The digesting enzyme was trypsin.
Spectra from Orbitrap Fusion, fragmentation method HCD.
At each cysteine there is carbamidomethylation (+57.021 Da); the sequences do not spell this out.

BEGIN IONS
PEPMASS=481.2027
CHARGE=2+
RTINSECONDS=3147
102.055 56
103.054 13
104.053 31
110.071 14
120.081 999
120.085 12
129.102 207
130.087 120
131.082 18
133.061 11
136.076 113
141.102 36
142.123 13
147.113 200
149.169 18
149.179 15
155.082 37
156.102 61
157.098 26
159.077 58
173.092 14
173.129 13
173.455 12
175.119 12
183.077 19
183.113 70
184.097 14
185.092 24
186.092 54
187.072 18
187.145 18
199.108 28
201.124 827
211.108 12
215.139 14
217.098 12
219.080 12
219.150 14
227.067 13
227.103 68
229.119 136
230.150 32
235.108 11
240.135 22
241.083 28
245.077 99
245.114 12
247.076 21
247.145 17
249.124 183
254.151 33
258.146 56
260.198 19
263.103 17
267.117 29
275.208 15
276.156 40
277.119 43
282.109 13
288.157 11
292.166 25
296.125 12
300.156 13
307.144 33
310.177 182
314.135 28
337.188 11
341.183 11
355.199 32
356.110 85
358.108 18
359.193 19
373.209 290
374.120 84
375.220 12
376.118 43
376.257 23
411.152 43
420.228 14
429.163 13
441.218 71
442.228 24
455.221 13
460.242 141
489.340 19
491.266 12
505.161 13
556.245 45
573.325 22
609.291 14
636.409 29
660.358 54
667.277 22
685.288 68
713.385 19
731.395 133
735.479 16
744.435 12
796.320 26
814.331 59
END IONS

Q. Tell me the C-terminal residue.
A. That is lysine (K).

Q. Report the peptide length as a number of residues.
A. A total of 7 residues.

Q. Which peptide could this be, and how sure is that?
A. FEEDMYK, 0.99

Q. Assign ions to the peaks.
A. {"102.055": "E immonium", "104.053": "M immonium", "120.081": "F immonium", "129.102": "y1-H2O", "130.087": "y1-NH3", "136.076": "Y immonium", "147.113": "y1", "249.124": "a2", "277.119": "b2", "292.166": "y2-H2O", "310.177": "y2", "356.110": "int EED-H2O", "358.108": "int EDM-H2O", "374.120": "int EED", "376.118": "int EDM", "441.218": "y3", "505.161": "int EEDM", "556.245": "y4", "667.277": "y5-H2O", "685.288": "y5", "796.320": "y6-H2O", "814.331": "y6"}

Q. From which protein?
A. Serine--tRNA ligase (serS, Q8RH11), residues 213 to 219.

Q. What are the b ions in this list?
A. b2.

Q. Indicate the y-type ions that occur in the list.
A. y1, y2, y3, y4, y5 and y6.